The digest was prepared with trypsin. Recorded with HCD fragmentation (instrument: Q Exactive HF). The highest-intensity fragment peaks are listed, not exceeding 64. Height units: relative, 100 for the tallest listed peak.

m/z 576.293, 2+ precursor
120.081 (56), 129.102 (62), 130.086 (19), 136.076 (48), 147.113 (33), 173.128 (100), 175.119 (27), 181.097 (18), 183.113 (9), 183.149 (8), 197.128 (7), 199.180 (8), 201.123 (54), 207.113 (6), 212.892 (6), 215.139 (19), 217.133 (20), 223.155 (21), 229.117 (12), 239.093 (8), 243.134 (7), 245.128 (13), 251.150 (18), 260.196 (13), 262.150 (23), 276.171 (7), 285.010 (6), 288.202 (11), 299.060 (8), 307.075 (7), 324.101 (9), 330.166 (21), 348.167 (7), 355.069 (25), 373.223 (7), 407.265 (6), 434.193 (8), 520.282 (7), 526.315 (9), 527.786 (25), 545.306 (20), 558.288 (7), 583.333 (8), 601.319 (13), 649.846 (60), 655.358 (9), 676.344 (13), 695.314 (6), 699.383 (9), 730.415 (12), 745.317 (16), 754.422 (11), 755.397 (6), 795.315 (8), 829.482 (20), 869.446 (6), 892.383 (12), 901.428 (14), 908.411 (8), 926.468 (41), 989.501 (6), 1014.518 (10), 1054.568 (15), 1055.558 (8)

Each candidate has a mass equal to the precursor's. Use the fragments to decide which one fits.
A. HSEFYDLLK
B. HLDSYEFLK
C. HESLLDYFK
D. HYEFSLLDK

Answer: B, HLDSYEFLK.

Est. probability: 99%
Annotation:
- 120.081: F immonium
- 129.102: y1-H2O
- 130.086: y1-NH3
- 136.076: Y immonium
- 147.113: y1
- 223.155: a2
- 251.150: b2
- 260.196: y2
- 348.167: b3-H2O
- 407.265: y3
- 745.317: b6
- 892.383: b7
- 901.428: y7
- 1014.518: y8
Likely also present: TVEVPFKGDVEHTIR/3 at m/z 576.31, with y1 175.119, b2 201.123, y2 288.202, b3 330.166, y6 754.422, y7 869.446, y8 926.468, y9 1054.568